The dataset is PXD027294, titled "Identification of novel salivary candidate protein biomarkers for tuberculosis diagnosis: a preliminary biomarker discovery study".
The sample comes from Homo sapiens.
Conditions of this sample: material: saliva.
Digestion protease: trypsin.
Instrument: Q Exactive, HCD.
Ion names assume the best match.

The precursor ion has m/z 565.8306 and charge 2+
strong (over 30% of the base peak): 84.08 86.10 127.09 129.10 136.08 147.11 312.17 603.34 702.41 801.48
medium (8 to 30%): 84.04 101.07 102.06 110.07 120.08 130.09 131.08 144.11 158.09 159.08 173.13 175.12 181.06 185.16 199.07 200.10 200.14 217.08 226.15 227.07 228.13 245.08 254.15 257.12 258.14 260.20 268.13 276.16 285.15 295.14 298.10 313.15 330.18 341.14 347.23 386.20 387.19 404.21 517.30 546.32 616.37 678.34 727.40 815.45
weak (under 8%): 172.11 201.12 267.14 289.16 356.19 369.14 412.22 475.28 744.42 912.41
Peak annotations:
147.11 y1
260.20 y2
347.23 y3
475.28 y4
546.32 y5
603.34 y6
702.41 y7
801.48 y8
159.08 b2
330.18 b3
129.10 y1-H2O
130.09 y1-NH3
312.17 b3-H2O
313.15 b3-NH3
412.22 b4-NH3
131.08 a2
172.11 int(AQ-CO)
173.13 int(SL-CO)
200.10 int(AQ)
201.12 int(SL)
228.13 int(VGA)
257.12 int(GAQ)
356.19 int(VGAQ)
84.04 immonium Q-NH3
84.08 immonium K-NH3
86.10 immonium L/I
101.07 immonium Q
Leading candidate: GTK(+43.01)VVGAQSLK [90%]
Chemical formula: C48H87N15O16; Precursor mass error: +1.0 ppm; Bonds covered: 9 of 10; Protein match: 6-phosphogluconate dehydrogenase, decarboxylating (PGD, P52209); Position in protein: 49-59; Taxon: Homo sapiens